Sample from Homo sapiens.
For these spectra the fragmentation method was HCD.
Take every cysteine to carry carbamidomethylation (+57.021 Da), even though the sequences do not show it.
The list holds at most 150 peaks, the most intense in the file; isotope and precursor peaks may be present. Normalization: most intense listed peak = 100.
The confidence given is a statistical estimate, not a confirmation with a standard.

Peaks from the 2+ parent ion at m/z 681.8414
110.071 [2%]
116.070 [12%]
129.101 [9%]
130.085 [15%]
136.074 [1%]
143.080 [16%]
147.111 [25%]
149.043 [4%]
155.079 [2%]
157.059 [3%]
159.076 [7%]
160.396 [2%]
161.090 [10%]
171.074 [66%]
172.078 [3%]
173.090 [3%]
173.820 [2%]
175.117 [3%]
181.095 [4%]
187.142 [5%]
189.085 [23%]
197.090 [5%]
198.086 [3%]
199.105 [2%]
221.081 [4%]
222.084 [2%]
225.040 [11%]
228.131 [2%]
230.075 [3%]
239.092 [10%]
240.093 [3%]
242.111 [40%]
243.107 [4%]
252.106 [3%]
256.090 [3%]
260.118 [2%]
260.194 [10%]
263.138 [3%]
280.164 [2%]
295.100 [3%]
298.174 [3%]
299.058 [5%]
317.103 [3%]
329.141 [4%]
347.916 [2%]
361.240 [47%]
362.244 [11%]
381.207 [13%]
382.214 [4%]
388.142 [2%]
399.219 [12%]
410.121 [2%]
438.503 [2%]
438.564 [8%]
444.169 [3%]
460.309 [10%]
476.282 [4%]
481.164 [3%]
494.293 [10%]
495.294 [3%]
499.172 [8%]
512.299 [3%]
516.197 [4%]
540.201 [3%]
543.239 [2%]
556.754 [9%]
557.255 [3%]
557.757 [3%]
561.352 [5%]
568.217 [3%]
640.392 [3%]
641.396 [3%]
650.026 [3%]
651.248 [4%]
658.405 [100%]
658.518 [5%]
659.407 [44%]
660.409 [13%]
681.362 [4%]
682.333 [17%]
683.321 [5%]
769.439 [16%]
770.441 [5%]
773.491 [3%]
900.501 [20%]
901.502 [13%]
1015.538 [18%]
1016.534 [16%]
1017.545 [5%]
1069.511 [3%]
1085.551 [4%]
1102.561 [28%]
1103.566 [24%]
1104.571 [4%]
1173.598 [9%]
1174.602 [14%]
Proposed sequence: STASDNQPTVTIK isolated at M+1
Match confidence: highly likely
Calculated monoisotopic mass: 1360.6834 Da | Bond coverage: 10 of 12 | From protein: Endoplasmic reticulum chaperone BiP (HSPA5, P11021) | Measured neutral mass: 1361.668 Da (M+1 peak) | Order taken from the database: S1-T2, N6-Q7
Annotated peaks: 147.11 = y1, 260.19 = y2, 361.24 = y3, 460.31 = y4, 561.35 = y5, 658.41 = y6, 900.50 = y8, 1015.54 = y9, 1102.56 = y10, 1173.60 = y11, 189.09 = b2, 260.12 = b3, 129.10 = y1-H2O, 130.09 = y1-NH3, 640.39 = y6-H2O, 769.44 = y7-NH3, 171.07 = b2-H2O, 242.11 = b3-H2O, 329.14 = b4-H2O, 444.17 = b5-H2O, 161.09 = a2, 155.08 = internal TA-H2O, 159.08 = internal AS, 173.09 = internal TA, 181.10 = internal PT-H2O, 199.11 = internal PT, 230.08 = internal DN, 243.11 = internal NQ, 280.16 = internal PTV-H2O, 298.17 = internal PTV, 317.10 = internal SDN, 388.14 = internal ASDN, 399.22 = internal PTVT, 512.30 = internal PTVTI, 172.08 = b2-H2O+i, 362.24 = y3+i, 641.40 = y6-H2O+i, 659.41 = y6+i, 660.41 = y6+2i, 770.44 = y7-NH3+i, 901.50 = y8+i, 1016.53 = y9+i, 1017.55 = y9+2i, 1103.57 = y10+i, 1104.57 = y10+2i, 1174.60 = y11+i